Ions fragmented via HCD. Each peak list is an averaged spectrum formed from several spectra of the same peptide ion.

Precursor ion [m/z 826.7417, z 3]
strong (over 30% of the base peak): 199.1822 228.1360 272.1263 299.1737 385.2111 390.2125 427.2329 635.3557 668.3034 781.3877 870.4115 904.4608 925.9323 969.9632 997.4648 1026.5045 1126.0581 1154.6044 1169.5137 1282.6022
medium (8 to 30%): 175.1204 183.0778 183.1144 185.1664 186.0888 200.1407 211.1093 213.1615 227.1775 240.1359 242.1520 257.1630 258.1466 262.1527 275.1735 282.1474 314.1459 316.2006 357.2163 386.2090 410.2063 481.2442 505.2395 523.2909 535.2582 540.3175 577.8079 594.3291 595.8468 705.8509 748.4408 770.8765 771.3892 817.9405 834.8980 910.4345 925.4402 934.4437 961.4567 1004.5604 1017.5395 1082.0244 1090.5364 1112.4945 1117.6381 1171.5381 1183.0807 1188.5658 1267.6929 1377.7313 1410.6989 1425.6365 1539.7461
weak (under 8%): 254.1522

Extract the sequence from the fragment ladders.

At charge 3+, a precursor m/z of 826.7417 gives a neutral mass of 2477.203 Da.

y fragments, read from the C-terminus, starting with one water and one proton (19.018):
y1 175.1204: +156.1026 = R
y2 262.1527: +87.0323 = S
y3 390.2125: +128.0598 = Q
y4 505.2395: +115.0270 = D
y5 668.3034: +163.0639 = Y
y6 781.3877: +113.0843 = L/I
y7 910.4345: +129.0468 = E
y8 997.4648: +87.0303 = S
y9 1112.4945: +115.0297 = D
y10 1169.5137: +57.0192 = G
y11 1282.6022: +113.0885 = L/I
y12 1410.6989: +128.0967 = K
y13 1539.7461: +129.0472 = E
From: last y ion; to: whole peptide (MH+); difference: 938.46 = residues left unassigned

We read the b series from the N-terminus, starting from a proton (1.007):
b2 228.1360: +227.1287 = tentatively A + R, or L/I + N, or Q + V, order unknown
b3 299.1737: +71.0377 = A
b4 427.2329: +128.0592 = Q
b5 540.3175: +113.0846 = L/I

Between the cleavages of b 540.3175 and y 1539.7461, by the precursor mass: 399.15 = residues left unassigned

Putting the steps together: [gap 227.1287]AQL[gap 399.15]EKLGDSELYDQSR. This is not a full sequence. L stands for leucine or isoleucine, which have the same mass.

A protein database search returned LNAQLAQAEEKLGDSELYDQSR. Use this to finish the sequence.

227.1287: LN, 227.127 by calculation
399.15: AQAE, 399.175 by calculation
The peptide's calculated mass is 2477.203 Da.

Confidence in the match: high
Identified fragments: y1 (175.12) | int. NA (186.09) | a2 (200.14) | b2-NH3 (211.11) | b2 (228.14) | int. EK-H2O (240.14) | int. QL (242.15) | int. EK (258.15) | y2 (262.15) | b3-NH3 (282.15) | b3 (299.17) | int. NAQ (314.15) | y3 (390.21) | b4-NH3 (410.21) | b4 (427.23) | y4 (505.24) | b5-NH3 (523.29) | b5 (540.32) | b6-NH3 (594.33) | y5 (668.30) | y12++ (705.85) | y6 (781.39) | y14++ (834.90) | y15++ (870.41) | y7 (910.43) | y16-H2O++ (925.44) | y16-NH3++ (925.93) | y16++ (934.44) | y17-NH3++ (961.46) | y17++ (969.96) | y8 (997.46) | y18++ (1026.50) | y19-NH3++ (1082.02) | y19++ (1090.54) | y9 (1112.49) | y20++ (1126.06) | y10 (1169.51) | y21++ (1183.08) | y11 (1282.60) | y12 (1410.70) | y13 (1539.75)